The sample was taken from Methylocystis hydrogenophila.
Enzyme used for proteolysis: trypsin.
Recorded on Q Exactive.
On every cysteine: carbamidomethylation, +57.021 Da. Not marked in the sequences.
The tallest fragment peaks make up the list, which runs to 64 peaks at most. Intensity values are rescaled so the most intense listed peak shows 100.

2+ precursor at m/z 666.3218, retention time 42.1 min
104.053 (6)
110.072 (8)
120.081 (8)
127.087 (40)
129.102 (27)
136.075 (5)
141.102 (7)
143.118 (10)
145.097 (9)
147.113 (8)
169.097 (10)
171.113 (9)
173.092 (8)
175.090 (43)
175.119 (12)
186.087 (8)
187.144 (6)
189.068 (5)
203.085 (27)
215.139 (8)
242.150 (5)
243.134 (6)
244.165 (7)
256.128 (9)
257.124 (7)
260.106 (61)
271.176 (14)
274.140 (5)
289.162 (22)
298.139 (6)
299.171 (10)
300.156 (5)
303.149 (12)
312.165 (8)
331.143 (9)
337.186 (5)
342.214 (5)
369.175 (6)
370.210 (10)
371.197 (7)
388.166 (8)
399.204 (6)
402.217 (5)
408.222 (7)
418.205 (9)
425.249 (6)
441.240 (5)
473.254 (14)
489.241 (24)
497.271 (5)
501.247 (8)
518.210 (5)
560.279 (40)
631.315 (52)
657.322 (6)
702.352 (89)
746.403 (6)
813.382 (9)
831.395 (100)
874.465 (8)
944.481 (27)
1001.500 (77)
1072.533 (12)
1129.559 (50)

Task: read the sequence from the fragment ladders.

The 2+ precursor at m/z 666.3218 corresponds to a neutral mass of 1330.629 Da.

y ions read from the C-terminal end; the starting point is water plus a proton (19.018):
y1 175.119: +156.101 = R
y2 289.162: +114.043 = N
y3 418.205: +129.043 = E
y4 489.241: +71.036 = A
y5 560.279: +71.038 = A
y6 631.315: +71.036 = A
y7 702.352: +71.037 = A
y8 831.395: +129.043 = E
y9 944.481: +113.086 = L/I
y10 1001.500: +57.019 = G
y11 1072.533: +71.033 = A
y12 1129.559: +57.026 = G
MH+ - last y ion: 202.08 = tentatively A + M, or D + S, or T + T, order unknown

Reading the b ions from the N-terminus, with a proton (1.007) as the start:
b2 203.085: +202.078 = tentatively A + M, or D + S, or T + T, order unknown
b3 260.106: +57.021 = G
b4 331.143: +71.037 = A
b5 388.166: +57.023 = G
b6 501.247: +113.081 = L/I

Result: <gap 202.078>GAGLEAAAAENR, incomplete where a mass is shown. Leu and Ile weigh the same, so both are written L.

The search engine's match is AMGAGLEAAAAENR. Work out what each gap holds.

- AM: calculated 202.078, observed 202.078
The peptide's calculated mass is 1330.630 Da.

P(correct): 99%
Explained peaks: 175.119 [y(1)], 289.162 [y(2)], 418.205 [y(3)], 489.241 [y(4)], 560.279 [y(5)], 631.315 [y(6)], 702.352 [y(7)], 831.395 [y(8)], 944.481 [y(9)], 1001.500 [y(10)], 1072.533 [y(11)], 1129.559 [y(12)], 203.085 [b(2)], 260.106 [b(3)], 331.143 [b(4)], 388.166 [b(5)], 501.247 [b(6)], 813.382 [y(8)-H2O], 175.090 [a(2)], 303.149 [a(4)], 473.254 [a(6)], 657.322 [prec-H2O²⁺], 143.118 [GL-CO internal], 171.113 [GL internal], 186.087 [GAG internal], 189.068 [MG internal], 215.139 [LE-CO internal], 242.150 [AGL internal], 243.134 [LE internal], 299.171 [GAGL internal], 300.156 [GLE internal], 104.053 [imm. M]